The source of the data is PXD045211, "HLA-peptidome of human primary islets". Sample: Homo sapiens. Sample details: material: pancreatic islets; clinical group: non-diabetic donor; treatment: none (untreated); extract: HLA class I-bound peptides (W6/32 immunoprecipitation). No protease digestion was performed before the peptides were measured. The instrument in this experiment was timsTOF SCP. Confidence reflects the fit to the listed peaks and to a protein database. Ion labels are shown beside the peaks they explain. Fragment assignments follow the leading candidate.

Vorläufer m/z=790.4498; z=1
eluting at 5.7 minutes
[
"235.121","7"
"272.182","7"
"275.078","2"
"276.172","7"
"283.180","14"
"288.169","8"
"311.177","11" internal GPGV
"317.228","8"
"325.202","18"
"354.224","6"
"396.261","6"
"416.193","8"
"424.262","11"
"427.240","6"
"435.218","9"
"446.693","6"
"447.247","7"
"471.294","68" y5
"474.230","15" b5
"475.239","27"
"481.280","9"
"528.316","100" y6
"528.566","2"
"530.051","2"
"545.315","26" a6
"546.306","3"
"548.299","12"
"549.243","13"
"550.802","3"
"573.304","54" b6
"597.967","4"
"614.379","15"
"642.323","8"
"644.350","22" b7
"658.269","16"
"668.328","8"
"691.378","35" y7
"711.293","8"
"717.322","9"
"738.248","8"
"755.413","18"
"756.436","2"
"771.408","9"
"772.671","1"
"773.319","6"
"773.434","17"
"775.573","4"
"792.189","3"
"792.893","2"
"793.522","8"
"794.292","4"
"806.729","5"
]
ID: VYGPGVAK (0.98)
PTMs: none | Elemental formula: C37H59N9O10 | Precursor error: +5.1 ppm | Share of listed intensity explained: 48% | Backbone bonds with an ion: 6 of 7 | Source protein: Filamin-A (FLNA, P21333) | Residues: 774-781 | Residues whose order the peaks leave open: P4-G5